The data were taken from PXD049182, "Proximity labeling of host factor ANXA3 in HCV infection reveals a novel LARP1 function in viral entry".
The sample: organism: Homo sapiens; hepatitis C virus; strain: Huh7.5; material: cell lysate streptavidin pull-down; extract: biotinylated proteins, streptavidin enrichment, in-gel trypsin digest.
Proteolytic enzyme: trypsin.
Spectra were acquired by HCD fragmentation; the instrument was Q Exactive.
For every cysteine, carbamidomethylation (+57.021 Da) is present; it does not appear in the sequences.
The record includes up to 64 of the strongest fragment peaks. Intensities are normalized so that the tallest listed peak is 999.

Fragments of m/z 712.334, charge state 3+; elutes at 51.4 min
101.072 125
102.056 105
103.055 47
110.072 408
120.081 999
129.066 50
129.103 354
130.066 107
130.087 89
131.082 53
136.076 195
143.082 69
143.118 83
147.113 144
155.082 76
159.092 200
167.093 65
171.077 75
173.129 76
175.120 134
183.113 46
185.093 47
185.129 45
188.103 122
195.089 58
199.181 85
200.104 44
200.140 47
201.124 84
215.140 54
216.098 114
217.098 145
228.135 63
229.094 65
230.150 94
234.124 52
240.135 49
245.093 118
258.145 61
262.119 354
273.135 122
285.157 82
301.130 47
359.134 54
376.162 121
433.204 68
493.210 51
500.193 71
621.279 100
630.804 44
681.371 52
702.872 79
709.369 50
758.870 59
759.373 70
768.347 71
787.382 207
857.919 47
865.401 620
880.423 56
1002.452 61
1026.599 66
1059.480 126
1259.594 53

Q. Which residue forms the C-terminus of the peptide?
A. It is arginine (R).

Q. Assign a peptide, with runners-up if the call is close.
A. FNNWGGSLSLGHPFGATGCR
Estimated confidence: confident

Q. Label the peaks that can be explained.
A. F immonium (120.08) | y8 (865.40) | H immonium (110.07) | b2 (262.12) | y16^2+ (787.38) | W immonium (159.09) | y1 (175.12) | y10 (1059.48) | internal GA-CO (101.07) | internal NW-CO (273.14) | b3 (376.16) | b2-NH3 (245.09) | y6 (621.28) | internal SL (201.12) | internal SL-CO (173.13) | y7 (768.35) | y15^2+ isotope (759.37) | y8^2+ (433.20) | internal GH-CO (167.09) | internal NN (229.09) | internal GSL (258.15) | y9 (1002.45) | y15^2+ (758.87) | internal GH (195.09) | y17^2+ (880.42) | b3-NH3 (359.13) | y12 (1259.59) | a2 (234.12) | internal GA (129.07) | internal GSL-H2O (240.14) | internal NW (301.13) | internal SL-H2O (183.11)